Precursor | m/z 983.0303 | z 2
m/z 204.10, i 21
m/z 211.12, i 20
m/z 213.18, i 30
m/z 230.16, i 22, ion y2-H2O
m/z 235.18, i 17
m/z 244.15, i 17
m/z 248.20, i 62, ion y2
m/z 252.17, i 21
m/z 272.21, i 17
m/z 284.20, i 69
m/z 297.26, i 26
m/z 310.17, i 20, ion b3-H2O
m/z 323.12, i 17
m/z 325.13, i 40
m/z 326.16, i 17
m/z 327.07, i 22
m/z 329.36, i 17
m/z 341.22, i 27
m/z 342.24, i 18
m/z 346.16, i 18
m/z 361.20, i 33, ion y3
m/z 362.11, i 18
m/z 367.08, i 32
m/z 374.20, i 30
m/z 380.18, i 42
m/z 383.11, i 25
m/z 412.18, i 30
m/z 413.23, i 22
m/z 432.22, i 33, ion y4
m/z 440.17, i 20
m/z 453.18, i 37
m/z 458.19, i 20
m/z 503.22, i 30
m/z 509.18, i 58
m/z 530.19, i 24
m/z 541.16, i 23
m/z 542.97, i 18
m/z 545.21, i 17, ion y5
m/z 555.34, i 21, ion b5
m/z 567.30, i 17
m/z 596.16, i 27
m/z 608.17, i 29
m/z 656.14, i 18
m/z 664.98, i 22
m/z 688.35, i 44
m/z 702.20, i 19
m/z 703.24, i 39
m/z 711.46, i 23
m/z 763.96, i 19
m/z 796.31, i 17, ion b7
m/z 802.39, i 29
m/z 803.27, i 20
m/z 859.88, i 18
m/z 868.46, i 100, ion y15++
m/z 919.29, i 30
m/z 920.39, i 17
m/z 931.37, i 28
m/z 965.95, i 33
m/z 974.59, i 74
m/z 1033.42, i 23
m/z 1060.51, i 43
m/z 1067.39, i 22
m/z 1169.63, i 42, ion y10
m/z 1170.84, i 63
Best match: ETPLNQIHLENMLALTK [0.99]
Chemical formula: C86H145N23O27S | Calculated mass: 1964.0401 Da | Precursor mass error: +3.0 ppm | Source protein: Probable UbiX-like flavin prenyltransferase (bsdB, P94404) | Position in protein: 134-150 | Residues whose order the peaks leave open: E1-T2, P3-N5, Q6-I7, H8-M12, T16-K17

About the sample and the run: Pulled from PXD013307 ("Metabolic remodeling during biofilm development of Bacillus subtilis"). The sample was prepared from Bacillus subtilis subsp. subtilis NCIB 3610 = ATCC 6051 = DSM 10. Sample details: strain: NCIB 3610; material: pellicle biofilm cells; time: 28 h. Protease: trypsin. Fragmentation was carried out by HCD. Fragment tolerance: 0.5 m/z.